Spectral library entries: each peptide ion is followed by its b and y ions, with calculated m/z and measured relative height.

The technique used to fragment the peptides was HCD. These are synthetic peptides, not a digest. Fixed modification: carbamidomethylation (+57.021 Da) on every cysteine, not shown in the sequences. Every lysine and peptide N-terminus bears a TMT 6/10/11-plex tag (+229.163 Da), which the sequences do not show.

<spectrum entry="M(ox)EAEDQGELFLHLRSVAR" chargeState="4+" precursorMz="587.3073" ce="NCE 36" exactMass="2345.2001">
<mz_array>175.119 246.156 294.682 351.224 366.889 377.206 404.584 419.754 432.257 476.296 506.248 549.830 577.285 588.358 606.372 614.327 670.893 699.404 701.442 706.328 763.434 820.947 821.355 885.468 949.413 1006.435 1135.478</mz_array>
<intensity_array>19.0 2.0 1.0 5.0 1.0 15.0 3.0 15.0 5.0 26.0 49.0 56.0 40.0 8.0 69.0 5.0 27.0 100.0 2.0 30.0 18.0 14.0 11.0 5.0 3.0 3.0 3.0</intensity_array>
<assignment>"y1" "y2" "y5++" "y6++" "y9+++" "b1" "y10+++" "y7++" "y4" "y8++" "b2" "y9++" "b3" "y5" "y10++" "y16+++" "y11++" "y12++" "y6" "b4" "y13++" "y14++" "b5" "y15++" "b6" "b7" "b8"</assignment>
</spectrum>

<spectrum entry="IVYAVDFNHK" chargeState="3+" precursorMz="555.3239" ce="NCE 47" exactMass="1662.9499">
<mz_array>257.171 314.192 343.254 376.276 442.323 513.335 605.386 627.378 676.423 774.446 775.492 889.473 890.518</mz_array>
<intensity_array>31.0 3.0 100.0 100.0 97.0 23.0 63.0 5.0 36.0 2.0 4.0 2.0 13.0</intensity_array>
<assignment>"y2++" "y3++" "b1" "y1" "b2" "y2" "b3" "y3" "b4" "y4" "b5" "y5" "b6"</assignment>
</spectrum>

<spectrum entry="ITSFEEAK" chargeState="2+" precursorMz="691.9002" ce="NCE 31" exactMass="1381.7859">
<mz_array>343.254 376.276 444.302 447.313 531.334 576.355 678.402 705.398 807.445 852.466 936.488 939.498 1007.525 1040.546</mz_array>
<intensity_array>91.0 30.0 27.0 42.0 19.0 29.0 19.0 25.0 24.0 23.0 35.0 29.0 23.0 100.0</intensity_array>
<assignment>"b1" "y1" "b2" "y2" "b3" "y3" "b4" "y4" "b5" "y5" "b6" "y6" "b7" "y7"</assignment>
</spectrum>

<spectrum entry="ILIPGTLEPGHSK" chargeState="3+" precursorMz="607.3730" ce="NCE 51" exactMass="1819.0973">
<mz_array>300.687 329.198 343.254 376.276 456.338 463.308 569.422 600.367 657.388 723.497 754.441 824.544</mz_array>
<intensity_array>7.0 2.0 81.0 19.0 100.0 49.0 43.0 4.0 5.0 6.0 4.0 2.0</intensity_array>
<assignment>"y3++" "y4++" "b1" "y1" "b2" "y2" "b3" "y3" "y4" "b5" "y5" "b6"</assignment>
</spectrum>

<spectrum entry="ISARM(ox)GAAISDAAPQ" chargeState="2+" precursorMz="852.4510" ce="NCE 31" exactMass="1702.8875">
<mz_array>147.076 244.129 315.166 343.254 430.286 558.823 657.424 659.853 695.372 730.890 843.421 1318.699 1389.736 1460.773</mz_array>
<intensity_array>13.0 100.0 6.0 4.0 1.0 1.0 1.0 19.0 14.0 22.0 3.0 2.0 2.0 8.0</intensity_array>
<assignment>"y1" "y2" "y3" "b1" "b2" "b9++" "b4" "b11++" "b12++" "b13++" "y9" "b11" "b12" "b13"</assignment>
</spectrum>

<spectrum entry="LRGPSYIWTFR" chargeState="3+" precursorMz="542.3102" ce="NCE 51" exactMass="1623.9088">
<mz_array>175.119 250.181 278.692 305.161 322.187 327.218 343.254 370.734 423.235 452.266 499.355 508.808 556.377 609.314 653.430 722.398 740.462 885.462 903.525 972.494 1016.609 1069.547 1126.568</mz_array>
<intensity_array>100.0 22.5 4.2 33.8 18.3 5.6 35.2 22.5 19.7 19.7 7.0 5.6 2.8 31.0 1.4 12.7 8.5 4.2 15.5 4.2 4.2 2.8 4.2</intensity_array>
<assignment>"y1" "b2++" "b3++" "y4++" "y2" "b4++" "b1" "b5++" "y3" "b6++" "b2" "b7++" "b3" "y4" "b4" "y5" "b5" "y6" "b6" "y7" "b7" "y8" "y9"</assignment>
</spectrum>

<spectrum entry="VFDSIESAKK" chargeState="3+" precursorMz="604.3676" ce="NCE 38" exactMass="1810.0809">
<mz_array>329.239 367.270 376.276 402.789 446.305 476.307 510.826 567.368 591.334 610.884 668.398 678.366 718.414 733.534 741.932 791.450 804.571 891.603 920.493 1007.525 1020.645 1078.562 1220.761 1482.857</mz_array>
<intensity_array>70.0 8.0 49.0 12.0 53.0 18.0 20.0 11.0 89.0 100.0 26.0 25.0 13.0 5.0 82.0 44.0 7.0 11.0 17.0 5.0 11.0 3.0 2.0 2.0</intensity_array>
<assignment>"b1" "y2++" "y1" "y3++" "y4++" "b2" "y5++" "y6++" "b3" "y7++" "y8++" "b4" "b9++" "y2" "y9++" "b5" "y3" "y4" "b6" "b7" "y5" "b8" "y7" "y9"</assignment>
</spectrum>

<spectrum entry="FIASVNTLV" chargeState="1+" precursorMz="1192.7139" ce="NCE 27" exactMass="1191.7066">
<mz_array>377.239 446.261 490.323 561.360 648.392 747.460 816.483 861.503 962.551 1075.635</mz_array>
<intensity_array>29.0 1.0 57.0 69.0 67.0 99.0 3.0 64.0 88.0 100.0</intensity_array>
<assignment>"b1" "y4" "b2" "b3" "b4" "b5" "y8" "b6" "b7" "b8"</assignment>
</spectrum>

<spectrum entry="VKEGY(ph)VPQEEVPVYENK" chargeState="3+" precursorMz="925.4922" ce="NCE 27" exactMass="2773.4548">
<mz_array>329.239 343.752 376.276 408.273 489.777 490.319 539.311 558.299 607.833 619.361 656.359 686.497 720.389 780.909 782.425 784.910 830.443 849.431 881.493 898.965 947.492 978.546 997.026 1077.614 1115.590 1206.657 1214.659 1335.699 1560.811 1796.924</mz_array>
<intensity_array>2.0 2.0 3.0 3.0 27.0 4.0 4.0 5.0 23.0 7.0 2.0 1.0 13.0 10.0 12.0 13.0 1.0 51.0 3.0 100.0 2.0 77.0 5.0 7.0 1.0 4.0 11.0 3.0 4.0 3.0</intensity_array>
<assignment>"b1" "b2++" "y1" "b3++" "y6++" "y2" "y7++" "b5++" "b6++" "y3" "b7++" "b2" "b8++" "y11++" "y4" "b9++" "y12++" "b10++" "y5" "b11++" "b12++" "y6" "b13++" "y7" "b5" "y8" "b6" "y9" "y11" "b11"</assignment>
</spectrum>

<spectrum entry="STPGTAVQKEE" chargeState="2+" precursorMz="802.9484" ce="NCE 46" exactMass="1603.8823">
<mz_array>317.202 418.250 572.324 634.361 673.372 744.409 762.419 843.477 861.488 932.525 971.536 1033.573 1090.594 1187.647</mz_array>
<intensity_array>100.0 61.0 12.0 22.0 28.0 36.0 17.0 11.0 9.0 5.0 5.0 2.0 3.0 7.0</intensity_array>
<assignment>"b1" "b2" "b4" "y3" "b5" "b6" "y4" "b7" "y5" "y6" "b8" "y7" "y8" "y9"</assignment>
</spectrum>

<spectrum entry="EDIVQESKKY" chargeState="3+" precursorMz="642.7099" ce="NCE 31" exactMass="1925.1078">
<mz_array>359.213 474.240 492.318 539.339 556.839 587.324 620.869 670.403 686.392 694.395 726.945 784.458 814.451 943.493 983.629 1112.672 1240.730</mz_array>
<intensity_array>20.0 80.0 60.0 13.3 6.7 33.3 26.7 26.7 33.3 13.3 100.0 53.3 20.0 33.3 13.3 6.7 13.3</intensity_array>
<assignment>"b1" "b2" "y4++" "y2" "y5++" "b3" "y6++" "y7++" "b4" "b8++" "y8++" "y9++" "b5" "b6" "y4" "y5" "y6"</assignment>
</spectrum>

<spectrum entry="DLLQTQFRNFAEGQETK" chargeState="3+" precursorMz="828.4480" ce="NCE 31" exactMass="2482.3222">
<mz_array>345.197 376.276 458.281 477.323 571.365 606.366 616.353 673.375 699.424 746.909 782.428 791.446 800.472 842.436 846.949 892.960 920.489 928.530 939.489 956.989 991.526 1004.010 1013.531 1054.534 1070.073 1075.599 1138.594 1252.637</mz_array>
<intensity_array>66.7 44.4 33.3 55.6 44.4 22.2 33.3 22.2 44.4 11.1 22.2 100.0 22.2 11.1 100.0 33.3 33.3 22.2 22.2 33.3 33.3 55.6 44.4 22.2 77.8 11.1 22.2 22.2</intensity_array>
<assignment>"b1" "y1" "b2" "y2" "b3" "y3" "b8++" "b9++" "b4" "b10++" "b11++" "y5" "b5" "y12++" "b12++" "y13++" "y6" "b6" "b14++" "y14++" "y7" "b15++" "y15++" "b16++" "y16++" "b7" "y8" "y9"</assignment>
</spectrum>

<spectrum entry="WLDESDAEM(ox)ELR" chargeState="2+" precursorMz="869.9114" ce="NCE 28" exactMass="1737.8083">
<mz_array>175.119 288.203 416.250 417.246 529.334 564.281 644.361 764.361 773.403 860.435 966.420 975.462 1046.499 1095.462 1175.542 1210.489 1323.573 1451.620</mz_array>
<intensity_array>31.0 59.0 56.0 13.0 27.0 12.0 100.0 43.0 22.0 6.0 8.0 75.0 12.0 30.0 23.0 11.0 12.0 5.0</intensity_array>
<assignment>"y1" "y2" "b1" "y3" "b2" "y4" "b3" "y6" "b4" "b5" "y8" "b6" "b7" "y9" "b8" "y10" "y11" "b10"</assignment>
</spectrum>

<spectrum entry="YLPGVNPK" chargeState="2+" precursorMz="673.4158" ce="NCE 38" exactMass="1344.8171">
<mz_array>376.276 393.234 420.761 473.328 477.303 506.318 587.371 603.370 660.392 686.440 743.461 759.460 840.514 873.503 953.598</mz_array>
<intensity_array>15.0 100.0 8.0 91.0 4.0 66.0 23.0 1.0 9.0 5.0 8.0 9.0 66.0 14.0 11.0</intensity_array>
<assignment>"y1" "b1" "y6++" "y2" "y7++" "b2" "y3" "b3" "b4" "y4" "y5" "b5" "y6" "b6" "y7"</assignment>
</spectrum>